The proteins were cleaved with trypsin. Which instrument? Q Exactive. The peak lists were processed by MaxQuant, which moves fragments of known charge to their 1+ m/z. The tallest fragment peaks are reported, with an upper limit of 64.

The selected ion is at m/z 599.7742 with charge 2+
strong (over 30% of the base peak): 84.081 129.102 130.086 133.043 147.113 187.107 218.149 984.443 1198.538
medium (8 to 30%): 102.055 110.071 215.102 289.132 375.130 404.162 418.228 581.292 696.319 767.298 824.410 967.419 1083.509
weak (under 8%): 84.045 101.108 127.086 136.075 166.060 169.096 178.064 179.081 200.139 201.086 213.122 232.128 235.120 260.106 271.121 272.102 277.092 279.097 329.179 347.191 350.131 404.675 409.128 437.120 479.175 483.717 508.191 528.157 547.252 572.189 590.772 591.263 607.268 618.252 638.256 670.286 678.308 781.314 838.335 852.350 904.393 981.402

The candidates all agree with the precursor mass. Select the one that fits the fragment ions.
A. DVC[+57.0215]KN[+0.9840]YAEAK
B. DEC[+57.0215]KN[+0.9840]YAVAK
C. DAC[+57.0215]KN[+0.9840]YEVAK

DVC[+57.0215]KN[+0.9840]YAEAK, listed as A.

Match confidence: 99%
Fragment ions:
187.107  a2
984.443  y8
129.102  y1-H2O
218.149  y2
133.043  imm(C(cam))
1198.538  p
147.113  y1
84.081  imm(K-NH3)
130.086  y1-NH3
696.319  y6
824.410  y7
215.102  b2
289.132  internal-C[+57.0215]K
1083.509  y9
581.292  y5
375.130  b3
102.055  imm(E)
418.228  y4
967.419  y8-NH3
200.139  y2-H2O
329.179  y3-H2O
618.252  b5
347.191  y3
136.075  imm(Y)
350.131  internal-N[+0.9840]YA
479.175  internal-N[+0.9840]YAE
201.086  internal-AE
781.314  b6
279.097  internal-N[+0.9840]Y
483.717  y8-H2O 2+
101.108  imm(K)
678.308  y6-H2O
84.045  imm(E-H2O)
591.263  p-NH3 2+
981.402  b8
590.772  p-H2O 2+
852.350  b7
260.106  internal-VC[+57.0215]